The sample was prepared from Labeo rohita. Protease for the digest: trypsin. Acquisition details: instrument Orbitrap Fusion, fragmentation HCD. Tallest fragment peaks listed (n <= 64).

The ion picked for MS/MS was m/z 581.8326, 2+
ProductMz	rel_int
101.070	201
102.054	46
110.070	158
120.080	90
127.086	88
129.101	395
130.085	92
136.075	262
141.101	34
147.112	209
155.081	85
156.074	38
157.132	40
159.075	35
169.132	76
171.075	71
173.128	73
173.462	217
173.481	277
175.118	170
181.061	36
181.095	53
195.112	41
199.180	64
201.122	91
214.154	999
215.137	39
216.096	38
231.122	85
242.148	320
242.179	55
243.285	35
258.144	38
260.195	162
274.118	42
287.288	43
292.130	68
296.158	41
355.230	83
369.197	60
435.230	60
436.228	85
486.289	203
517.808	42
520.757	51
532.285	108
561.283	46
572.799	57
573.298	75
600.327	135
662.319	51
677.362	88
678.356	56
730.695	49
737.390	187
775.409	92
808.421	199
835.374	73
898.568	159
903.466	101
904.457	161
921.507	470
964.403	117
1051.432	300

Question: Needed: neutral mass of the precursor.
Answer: That works out to 1161.651 Da: (m/z − 1.00728) × 2.

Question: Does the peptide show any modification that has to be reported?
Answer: Yes. Present: carbamidomethylation on the N-terminus.

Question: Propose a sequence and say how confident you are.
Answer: (cam)-AILAHNPEIK
Assignment confidence: 85%
Also possible: none

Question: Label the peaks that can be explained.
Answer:
214.154  a2
921.507  y8
129.101  y1-H2O
242.148  b2
147.112  y1
486.289  y4
101.070  a1
808.421  y7
737.390  y6
260.195  y2
110.070  immonium H
600.327  y5
903.466  b8
130.085  y1-NH3
677.362  b6
436.228  internal LAHN
355.230  b3
369.197  y6 2+
102.054  immonium E
517.808  y9 2+

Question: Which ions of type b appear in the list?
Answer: b2, b3, b6 and b8.

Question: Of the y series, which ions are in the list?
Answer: y1, y2, y4, y5, y6, y7, y8 and y9.